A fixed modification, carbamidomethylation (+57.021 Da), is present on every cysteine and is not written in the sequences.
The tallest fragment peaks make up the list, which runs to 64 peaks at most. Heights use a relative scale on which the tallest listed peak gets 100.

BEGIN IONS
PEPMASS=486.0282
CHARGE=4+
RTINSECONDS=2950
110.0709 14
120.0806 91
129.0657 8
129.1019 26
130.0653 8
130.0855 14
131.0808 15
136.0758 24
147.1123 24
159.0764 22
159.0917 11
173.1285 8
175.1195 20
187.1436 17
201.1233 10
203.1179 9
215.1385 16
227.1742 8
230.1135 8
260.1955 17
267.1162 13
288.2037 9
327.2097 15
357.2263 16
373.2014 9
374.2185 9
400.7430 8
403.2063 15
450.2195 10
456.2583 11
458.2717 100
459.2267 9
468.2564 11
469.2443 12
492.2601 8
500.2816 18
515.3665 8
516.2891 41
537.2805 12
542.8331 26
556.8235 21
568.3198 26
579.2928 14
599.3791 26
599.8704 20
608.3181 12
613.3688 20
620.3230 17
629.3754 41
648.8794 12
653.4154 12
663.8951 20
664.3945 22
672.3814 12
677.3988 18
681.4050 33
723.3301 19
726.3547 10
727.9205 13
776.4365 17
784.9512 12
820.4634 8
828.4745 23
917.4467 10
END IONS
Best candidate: LTSANQEIGRLQDLVRK [99%]
Monoisotopic mass: 1940.0803 Da
Precursor error: +1.7 ppm
Intensity explained: 26%
Bonds covered: 9 of 16
Source protein: Family with sequence similarity 184, member A (Fam184a, E9PW83)
Protein positions: 548-564
Species: Mus musculus
Observed mass: 1940.084 Da
Residues the ladder does not order: L1-T2, G9-D13, L14-R16
Identified fragments: 147.1123: y1; 515.3665: y4; 542.8331: y9^2+; 599.3791: y10^2+; 663.8951: y11^2+; 727.9205: y12^2+; 784.9512: y13^2+; 820.4634: y14^2+; 215.1385: b2; 373.2014: b4; 129.1019: y1-H2O; 130.0855: y1-NH3; 613.3688: y5-NH3; 776.4365: y13-NH3^2+; 469.2443: b5-H2O; 187.1436: a2; 456.2583: EIGR internal; 664.3945: y11^2+ isotope

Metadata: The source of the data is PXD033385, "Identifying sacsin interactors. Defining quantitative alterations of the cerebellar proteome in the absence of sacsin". The study covers Homo sapiens and Mus musculus. The study asks what sacsin, the protein lost in the neurodegenerative ataxia ARSACS, does in neurons. Endogenous sacsin was immunoprecipitated from SH-SY5Y cells differentiated into neurons, with SACS knockout cells as the negative control, to find its interactors. Label-free proteomics compared cerebella of 5-month-old Sacs knockout and wild-type mice (3 each, each injected twice). Sample conditions: strain: C57BL/6; material: cerebellum; genotype: Sacs knockout; extract: whole tissue lysate (8 M urea); method: Orbitrap Exploris 480. Protein digestion was performed with trypsin. Precursor fragmentation: HCD.